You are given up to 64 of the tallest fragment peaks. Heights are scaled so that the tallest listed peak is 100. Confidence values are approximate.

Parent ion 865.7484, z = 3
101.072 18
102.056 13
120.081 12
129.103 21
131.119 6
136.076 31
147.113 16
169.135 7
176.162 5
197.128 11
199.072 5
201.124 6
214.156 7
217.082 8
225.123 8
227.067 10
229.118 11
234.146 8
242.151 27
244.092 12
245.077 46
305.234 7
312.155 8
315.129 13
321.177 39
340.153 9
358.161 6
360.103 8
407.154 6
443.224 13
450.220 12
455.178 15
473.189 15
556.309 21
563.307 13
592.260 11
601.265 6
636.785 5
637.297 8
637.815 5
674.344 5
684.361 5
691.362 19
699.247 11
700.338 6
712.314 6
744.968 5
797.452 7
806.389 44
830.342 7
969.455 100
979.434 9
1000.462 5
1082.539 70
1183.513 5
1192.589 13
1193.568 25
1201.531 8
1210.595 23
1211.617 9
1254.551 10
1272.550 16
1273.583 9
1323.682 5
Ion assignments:
immonium Q	101.072
a1+	102.056
y1-H2O+	129.103
immonium Y	136.076
y1+	147.113
int DL-CO	201.124
int LQ-CO	214.156
a2+	217.082
b2-H2O+	227.067
int DL	229.118
y2+	234.146
int LQ	242.151
int NE	244.092
b2+	245.077
int NEA	315.129
y3+	321.177
b3-H2O+	340.153
b3+	358.161
int DED	360.103
int YDQ	407.154
int KNEA	443.224
y4+	450.220
b4-H2O+	455.178
b4+	473.189
y5+	563.307
b10-H2O++	592.260
b10++	601.265
b11++	636.785
y6+	691.362
b6-H2O+	699.247
y7+	806.389
b7+	830.342
y8+	969.455
y9+	1082.539
b10-H2O+	1183.513
y10-H2O+	1192.589
y10-NH3+	1193.568
b10+	1201.531
y10+	1210.595
b11-H2O+	1254.551
b11+	1272.550
y11+	1323.682
Candidates, best first:
- EDLDEDIKNEALQLYDQLESSK: firm
Modified residues: none
Elemental formula: C110H175N27O45
Monoisotopic mass: 2594.2235 Da
Explained intensity: 82%
Backbone bonds with an ion: 16 of 21
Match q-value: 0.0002
Protein match: HTH-type transcriptional repressor GbsR (gbsR, P71015)
Protein positions: 132-153
Precursor neutral mass: 2594.223 Da
Residues whose order the peaks leave open: E1-D2, E5-I7, K8-E10

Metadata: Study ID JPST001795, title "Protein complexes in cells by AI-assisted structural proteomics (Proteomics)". Source organism: Bacillus subtilis subsp. subtilis str. 168. Recorded for this sample: strain: 168. Enzymatic digestion was performed using trypsin. For these measurements the instrument was Q Exactive.